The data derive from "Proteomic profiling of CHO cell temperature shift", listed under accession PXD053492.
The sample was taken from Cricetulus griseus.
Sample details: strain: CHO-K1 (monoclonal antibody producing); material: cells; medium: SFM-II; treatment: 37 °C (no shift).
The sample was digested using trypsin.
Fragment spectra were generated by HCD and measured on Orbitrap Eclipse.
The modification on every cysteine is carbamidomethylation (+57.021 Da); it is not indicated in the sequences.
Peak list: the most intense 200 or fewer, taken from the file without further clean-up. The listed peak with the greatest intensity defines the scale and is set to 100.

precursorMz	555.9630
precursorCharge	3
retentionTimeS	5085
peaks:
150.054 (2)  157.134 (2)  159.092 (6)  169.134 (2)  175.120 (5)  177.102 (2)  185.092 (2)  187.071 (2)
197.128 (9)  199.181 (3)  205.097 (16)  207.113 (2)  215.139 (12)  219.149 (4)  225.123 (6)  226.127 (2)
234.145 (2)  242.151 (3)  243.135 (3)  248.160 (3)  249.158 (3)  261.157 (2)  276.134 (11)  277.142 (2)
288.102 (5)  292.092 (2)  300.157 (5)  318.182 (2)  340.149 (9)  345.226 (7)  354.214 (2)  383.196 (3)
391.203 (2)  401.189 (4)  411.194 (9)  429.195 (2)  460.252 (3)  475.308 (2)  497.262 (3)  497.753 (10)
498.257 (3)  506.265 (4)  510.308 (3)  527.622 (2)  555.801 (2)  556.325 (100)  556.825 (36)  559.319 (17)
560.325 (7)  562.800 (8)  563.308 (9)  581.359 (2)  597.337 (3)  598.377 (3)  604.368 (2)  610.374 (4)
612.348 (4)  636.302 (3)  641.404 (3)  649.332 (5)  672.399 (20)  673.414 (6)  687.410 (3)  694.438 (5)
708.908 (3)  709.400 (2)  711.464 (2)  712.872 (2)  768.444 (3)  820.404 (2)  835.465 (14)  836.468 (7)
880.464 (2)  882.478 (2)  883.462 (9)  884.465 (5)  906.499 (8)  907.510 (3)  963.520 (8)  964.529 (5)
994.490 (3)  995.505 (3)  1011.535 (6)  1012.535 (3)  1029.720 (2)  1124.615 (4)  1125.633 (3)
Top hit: ELDAIIQDGVHNITK (confident)
Modified residues: none | Chemical formula: C72H120N20O25 | Calculated mass: 1664.8733 Da | Share of listed intensity explained: 22% | Cleavages seen: 8 of 14 | Protein match: ATP-dependent RNA helicase SUPV3L1, mitochondrial (Supv3l1, G3H6T7) | Species: Cricetulus griseus | Observed mass: 1664.867 Da | Residues the ladder does not order: E1-L2, D3-A4, G9-V10, H11-I13, T14-K15
Fragment ions: 215.14 = a2; 225.12 = b2-18; 226.13 = b2-18 isotope; 243.14 = b2; 248.16 = y2; 300.16 = internal-LDA; 340.15 = b3-18; 411.19 = b4-18; 429.20 = b4; 497.26 = y9-18^2+; 497.75 = y9-17^2+; 498.26 = y9-17^2+ isotope; 506.27 = y9^2+; 562.80 = y10^2+; 612.35 = y5; 768.44 = y7; 883.46 = y8; 884.47 = y8 isotope; 994.49 = y9-17; 1011.54 = y9; 1012.54 = y9 isotope; 1124.62 = y10